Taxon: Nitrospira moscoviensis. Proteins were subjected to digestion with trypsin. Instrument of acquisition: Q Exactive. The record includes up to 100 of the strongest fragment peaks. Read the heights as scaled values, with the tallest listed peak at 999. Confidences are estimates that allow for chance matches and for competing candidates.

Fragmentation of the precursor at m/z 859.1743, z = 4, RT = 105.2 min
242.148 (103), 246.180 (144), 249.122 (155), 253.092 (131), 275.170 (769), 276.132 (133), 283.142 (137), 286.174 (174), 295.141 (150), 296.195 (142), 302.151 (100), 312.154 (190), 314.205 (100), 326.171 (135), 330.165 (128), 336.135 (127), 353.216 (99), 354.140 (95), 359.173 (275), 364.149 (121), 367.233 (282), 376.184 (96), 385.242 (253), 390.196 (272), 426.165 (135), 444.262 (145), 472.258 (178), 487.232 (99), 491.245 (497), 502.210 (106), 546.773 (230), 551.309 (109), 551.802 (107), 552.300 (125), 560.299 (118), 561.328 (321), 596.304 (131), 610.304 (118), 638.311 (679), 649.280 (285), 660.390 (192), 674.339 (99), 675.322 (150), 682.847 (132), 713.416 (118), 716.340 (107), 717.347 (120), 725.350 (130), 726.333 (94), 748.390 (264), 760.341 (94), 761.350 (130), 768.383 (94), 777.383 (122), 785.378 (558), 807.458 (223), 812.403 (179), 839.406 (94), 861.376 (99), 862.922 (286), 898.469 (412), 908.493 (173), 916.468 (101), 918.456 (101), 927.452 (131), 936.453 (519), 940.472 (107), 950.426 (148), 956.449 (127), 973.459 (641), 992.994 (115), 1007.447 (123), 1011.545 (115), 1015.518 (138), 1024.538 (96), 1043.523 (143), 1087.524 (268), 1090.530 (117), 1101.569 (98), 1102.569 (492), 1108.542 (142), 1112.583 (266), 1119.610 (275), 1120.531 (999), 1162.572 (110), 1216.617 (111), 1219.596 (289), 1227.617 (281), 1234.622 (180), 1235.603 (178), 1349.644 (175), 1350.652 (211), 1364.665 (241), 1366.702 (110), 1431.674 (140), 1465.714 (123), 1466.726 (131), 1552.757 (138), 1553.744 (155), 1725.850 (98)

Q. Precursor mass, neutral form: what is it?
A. 3432.668 Da, from (m/z − 1.00728) × 4.

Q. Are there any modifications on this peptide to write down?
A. No modifications to list.

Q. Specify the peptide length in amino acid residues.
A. A total of 31 residues.

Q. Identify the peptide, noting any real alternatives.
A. IGMGIKEEDFVETLFTASTHDTLLFFTDAGK - high, 99%

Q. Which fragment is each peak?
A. 249.122 -> internal FT, 253.092 -> internal HD, 275.170 -> y3, 295.141 -> internal FF, 302.151 -> b3, 312.154 -> internal VET-H2O, 330.165 -> internal VET, 354.140 -> internal THD, 359.173 -> b4, 364.149 -> internal FTD, 376.184 -> internal FVE, 390.196 -> y4, 444.262 -> a5, 472.258 -> b5, 487.232 -> b9++, 491.245 -> y5, 502.210 -> internal KEED, 610.304 -> b11++, 638.311 -> y6, 674.339 -> y12-NH3++, 682.847 -> y12++, 716.340 -> b13-H2O++, 725.350 -> b13++, 768.383 -> y14-NH3++, 785.378 -> y7, 812.403 -> y15++, 862.922 -> y16++, 898.469 -> y8, 927.452 -> y17-H2O++, 936.453 -> y17++, 956.449 -> b9-NH3, 973.459 -> b9, 992.994 -> y18++, 1011.545 -> y9, 1015.518 -> b27+++, 1043.523 -> y19++, 1112.583 -> y10, 1120.531 -> b10, 1219.596 -> b11, 1227.617 -> y11, 1364.665 -> y12, 1431.674 -> b13-H2O, 1465.714 -> y13, 1466.726 -> y13 M+1, 1552.757 -> y14
Probably mixed in: VITAIGMFYDLDDPNTFVSDIVK [z=3] - 246.180 -> y2, 314.205 -> b3, 385.242 -> b4, 660.390 -> y6, 807.458 -> y7, 1234.622 -> y11, 1349.644 -> y12